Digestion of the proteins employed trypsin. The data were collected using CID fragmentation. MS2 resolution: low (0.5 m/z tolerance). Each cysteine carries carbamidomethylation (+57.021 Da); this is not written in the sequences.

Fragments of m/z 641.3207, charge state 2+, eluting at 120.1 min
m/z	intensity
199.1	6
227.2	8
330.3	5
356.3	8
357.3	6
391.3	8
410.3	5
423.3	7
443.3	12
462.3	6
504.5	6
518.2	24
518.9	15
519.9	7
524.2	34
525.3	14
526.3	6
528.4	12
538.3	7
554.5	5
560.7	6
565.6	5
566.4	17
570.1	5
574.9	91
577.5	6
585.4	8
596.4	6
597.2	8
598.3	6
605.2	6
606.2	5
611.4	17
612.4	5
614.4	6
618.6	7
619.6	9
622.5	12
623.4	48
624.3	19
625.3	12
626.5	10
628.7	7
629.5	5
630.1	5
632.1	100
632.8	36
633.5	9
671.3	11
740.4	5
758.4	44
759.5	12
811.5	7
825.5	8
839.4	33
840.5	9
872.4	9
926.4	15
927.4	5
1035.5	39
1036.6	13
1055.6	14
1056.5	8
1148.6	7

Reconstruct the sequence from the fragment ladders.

The precursor at m/z 641.3207, charge 2+, has a neutral mass of 1280.627 Da.

y fragments, read from the C-terminus, starting with one water and one proton (19.018):
y? 410.3: +391.3 = a stretch of undetermined residues
y? 524.2: +113.9 = N
y? 671.3: +147.1 = F
y? 839.4: +168.1 = a gap consistent with A + P
y? 926.4: +87.0 = S
y? 1055.6: +129.2 = E
Interval from the last y ion to the full peptide (MH+): 226.0 = a gap consistent with E + P, or L/I + L/I

b series, reading in from the N-terminus, initial value a proton (1.007):
b2 227.2: +226.2 = a gap consistent with E + P, or L/I + L/I
b3 356.3: +129.1 = E
b4 443.3: +87.0 = S
b6 611.4: +168.1 = a gap consistent with A + P
b7 758.4: +147.0 = F
b8 872.4: +114.0 = N
b9 1035.5: +163.1 = Y
b10 1148.6: +113.1 = L/I
Delta (MH+ - H2O - last b): 115.0 = D

Reading, N- to C-terminus: <gap 226.2>ES<gap 168.1>FNYLD (unresolved stretches are given as masses). Any L could be I.

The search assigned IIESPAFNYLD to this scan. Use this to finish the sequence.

II accounts for the 226.2 gap (calc. 226.168).
PA accounts for the 168.1 gap (calc. 168.090).
Peptide mass: 1280.629 Da (calculated).

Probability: 99%
Marked peaks: 199.1 a2; 227.2 b2; 356.3 b3; 410.3 y3; 443.3 b4; 524.2 y4; 525.3 y4 13C; 611.4 b6; 612.4 b6 13C; 632.1 parent-H2O(2+); 671.3 y5; 740.4 b7-H2O; 758.4 b7; 759.5 b7 13C; 839.4 y7; 840.5 y7 13C; 872.4 b8; 926.4 y8; 927.4 y8 13C; 1035.5 b9; 1036.6 b9 13C; 1055.6 y9; 1056.5 y9 13C; 1148.6 b10